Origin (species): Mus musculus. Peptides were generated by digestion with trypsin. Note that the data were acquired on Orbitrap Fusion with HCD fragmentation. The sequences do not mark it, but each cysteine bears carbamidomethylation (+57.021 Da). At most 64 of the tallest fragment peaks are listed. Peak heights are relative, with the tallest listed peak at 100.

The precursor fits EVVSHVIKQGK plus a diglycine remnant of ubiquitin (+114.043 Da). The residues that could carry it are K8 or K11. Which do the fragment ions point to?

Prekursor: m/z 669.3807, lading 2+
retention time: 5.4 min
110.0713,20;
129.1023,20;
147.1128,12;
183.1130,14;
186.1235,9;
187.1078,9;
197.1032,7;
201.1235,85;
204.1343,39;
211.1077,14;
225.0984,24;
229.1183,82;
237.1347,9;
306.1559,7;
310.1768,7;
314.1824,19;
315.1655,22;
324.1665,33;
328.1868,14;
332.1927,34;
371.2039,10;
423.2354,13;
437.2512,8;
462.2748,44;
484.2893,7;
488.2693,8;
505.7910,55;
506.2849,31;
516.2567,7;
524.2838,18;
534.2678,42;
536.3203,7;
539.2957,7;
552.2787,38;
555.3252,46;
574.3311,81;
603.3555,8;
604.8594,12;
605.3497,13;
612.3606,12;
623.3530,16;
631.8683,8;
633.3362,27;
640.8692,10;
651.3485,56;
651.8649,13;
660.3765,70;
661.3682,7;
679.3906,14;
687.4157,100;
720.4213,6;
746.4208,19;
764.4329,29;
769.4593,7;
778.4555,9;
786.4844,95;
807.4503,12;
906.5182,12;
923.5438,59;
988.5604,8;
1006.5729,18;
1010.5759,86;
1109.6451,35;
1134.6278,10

The modification is placed on K8, which gives EVVSHVIK(gg)QGK. The ion evidence from y2 at 204.1343, y3 at 332.1927 and b8 at 1006.5729 matches a modified K8 and not a modification on K11.

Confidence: 99%
Ion assignments: 147.1128 y1, 204.1343 y2, 332.1927 y3, 574.3311 y4, 687.4157 y5, 786.4844 y6, 923.5438 y7, 462.2748 y7 2+, 1010.5759 y8, 505.7910 y8 2+, 1109.6451 y9, 555.3252 y9 2+, 604.8594 y10 2+, 229.1183 b2, 328.1868 b3, 552.2787 b5, 651.3485 b6, 764.4329 b7, 1006.5729 b8, 1134.6278 b9, 129.1023 y1-H2O, 186.1235 y2-H2O, 187.1078 y2-NH3, 314.1824 y3-H2O, 315.1655 y3-NH3, 769.4593 y6-NH3, 906.5182 y7-NH3, 211.1077 b2-H2O, 310.1768 b3-H2O, 534.2678 b5-H2O, 633.3362 b6-H2O, 746.4208 b7-H2O, 988.5604 b8-H2O, 201.1235 a2, 524.2838 a5, 623.3530 a6, 660.3765 precursor-H2O 2+, 197.1032 internal-SH-CO, 225.0984 internal-SH, 237.1347 internal-HV, 306.1559 internal-VSH-H2O, 324.1665 internal-VSH, 371.2039 internal-K(gg)Q, 423.2354 internal-VVSH, 437.2512 internal-SHVI, 484.2893 internal-IK(gg)Q, 110.0713 H immonium